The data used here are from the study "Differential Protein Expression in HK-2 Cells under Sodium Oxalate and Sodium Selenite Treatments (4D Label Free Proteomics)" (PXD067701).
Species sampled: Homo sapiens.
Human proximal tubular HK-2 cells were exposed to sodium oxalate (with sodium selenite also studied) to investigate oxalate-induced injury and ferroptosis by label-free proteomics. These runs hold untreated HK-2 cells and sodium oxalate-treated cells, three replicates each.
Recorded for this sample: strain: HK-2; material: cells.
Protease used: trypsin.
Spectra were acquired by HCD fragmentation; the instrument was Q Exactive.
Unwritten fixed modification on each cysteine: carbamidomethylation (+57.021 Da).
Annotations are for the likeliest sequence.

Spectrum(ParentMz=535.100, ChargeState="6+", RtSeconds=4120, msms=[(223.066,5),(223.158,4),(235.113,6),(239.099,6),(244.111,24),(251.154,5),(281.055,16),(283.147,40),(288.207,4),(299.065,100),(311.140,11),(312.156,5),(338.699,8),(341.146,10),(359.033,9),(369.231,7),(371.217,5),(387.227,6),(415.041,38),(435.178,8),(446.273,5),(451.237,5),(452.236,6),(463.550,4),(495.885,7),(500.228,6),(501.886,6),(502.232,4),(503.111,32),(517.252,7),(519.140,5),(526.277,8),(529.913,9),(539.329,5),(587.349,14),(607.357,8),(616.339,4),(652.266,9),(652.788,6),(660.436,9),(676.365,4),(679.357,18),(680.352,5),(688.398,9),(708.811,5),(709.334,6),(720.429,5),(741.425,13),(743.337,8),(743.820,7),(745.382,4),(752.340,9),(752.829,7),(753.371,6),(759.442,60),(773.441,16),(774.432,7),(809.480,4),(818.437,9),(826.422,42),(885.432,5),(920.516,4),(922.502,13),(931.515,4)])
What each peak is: [(369.231, "y(3)"), (539.329, "y(5)"), (338.699, "y(6)²⁺"), (773.441, "y(7)"), (387.227, "y(7)²⁺"), (920.516, "y(8)"), (652.266, "b(11)²⁺"), (435.178, "b(11)³⁺"), (708.811, "b(12)²⁺"), (501.886, "b(13)³⁺"), (616.339, "y(11)-H2O²⁺"), (743.820, "b(13)-NH3²⁺")]
Proposed peptides:
#1 HGDQHEGQHYNISPQDLETVFPHGLPPR [0.90]
Chemical formula: C141H205N43O44; Calculated monoisotopic mass: 3204.5126 Da; Bond coverage: 8 of 27; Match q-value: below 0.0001; Protein: Small ribosomal subunit protein mS29 (DAP3, P51398); Location: 59-86; Protein's organism: Homo sapiens; Residues whose order the peaks leave open: H1-N11, P14-V20, G24-L25, P26-R28